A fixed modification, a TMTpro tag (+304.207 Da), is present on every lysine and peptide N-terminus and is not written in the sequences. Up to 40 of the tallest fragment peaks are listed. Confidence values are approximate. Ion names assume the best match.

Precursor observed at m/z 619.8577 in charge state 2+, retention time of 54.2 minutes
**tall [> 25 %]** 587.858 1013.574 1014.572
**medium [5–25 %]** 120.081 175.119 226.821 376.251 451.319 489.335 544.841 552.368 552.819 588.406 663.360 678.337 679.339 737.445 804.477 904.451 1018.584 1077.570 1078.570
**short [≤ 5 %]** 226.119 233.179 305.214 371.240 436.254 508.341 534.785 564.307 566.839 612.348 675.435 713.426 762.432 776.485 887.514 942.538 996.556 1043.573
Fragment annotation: y1 = 175.119, b1 = 376.251, b2 = 489.335, b3 = 588.406, b4 = 675.435, b5 = 804.477, y3-64 = 371.240, b6-64 = 887.514, a5 = 776.485, prec-64^2+ = 587.858, cleaved tag = 305.214
Candidate: ALVSEM(ox)LR, probability 0.90
Modifications: oxidation on M6
Backbone bonds with an ion: 6 of 7
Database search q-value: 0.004
Residues whose order the peaks leave open: M6-L7

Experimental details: The proteins were cleaved with trypsin. The mass spectrometer used for acquisition was Orbitrap Fusion Lumos.